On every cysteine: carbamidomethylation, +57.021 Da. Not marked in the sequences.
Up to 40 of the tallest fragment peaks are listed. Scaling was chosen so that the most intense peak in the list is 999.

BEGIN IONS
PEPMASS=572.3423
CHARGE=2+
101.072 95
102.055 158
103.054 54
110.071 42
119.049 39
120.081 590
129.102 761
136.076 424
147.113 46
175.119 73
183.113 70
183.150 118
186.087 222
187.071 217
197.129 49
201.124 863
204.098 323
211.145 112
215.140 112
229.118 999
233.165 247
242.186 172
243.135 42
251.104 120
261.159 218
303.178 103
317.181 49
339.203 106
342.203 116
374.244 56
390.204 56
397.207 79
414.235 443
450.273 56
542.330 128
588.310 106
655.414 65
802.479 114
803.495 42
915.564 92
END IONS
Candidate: VEIFLKPIQG
How sure: 99%
Molecular formula: C55H90N12O14
Theoretical neutral mass: 1142.6699 Da
Bonds covered: 7 of 9
Measured neutral mass: 1142.670 Da
Residues whose order the peaks leave open: V1-E2, Q9-G10
Peak identities: 229.118 -> b2, 201.124 -> a2, 120.081 -> Imm-F, 414.235 -> y4, 204.098 -> y2, 233.165 -> internal IF-CO, 186.087 -> y2-H2O, 261.159 -> internal IF, 187.071 -> y2-NH3, 242.186 -> internal LK, 102.055 -> Imm-E, 542.330 -> y5, 183.150 -> internal PI-CO, 342.203 -> b3, 802.479 -> y7, 211.145 -> internal PI, 215.140 -> internal EI-CO, 339.203 -> internal PIQ, 101.072 -> Imm-Q, 915.564 -> y8, 397.207 -> y4-NH3, 655.414 -> y6, 374.244 -> internal IFL, 390.204 -> internal EIF, 317.181 -> y3, 243.135 -> internal EI

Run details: Sample organism: Cupriavidus necator H16. Recorded for this sample: strain: Re2058/pCB113 (derived from H16); material: promoter pull-down eluate from crude protein extract; medium: mineral salts medium with canola oil and urea; treatment: promoter DNA pull-down. Protein digestion was performed with trypsin. Acquisition was done on Q Exactive HF. Where isotope peaks gave a fragment's charge, it was converted to its singly charged m/z.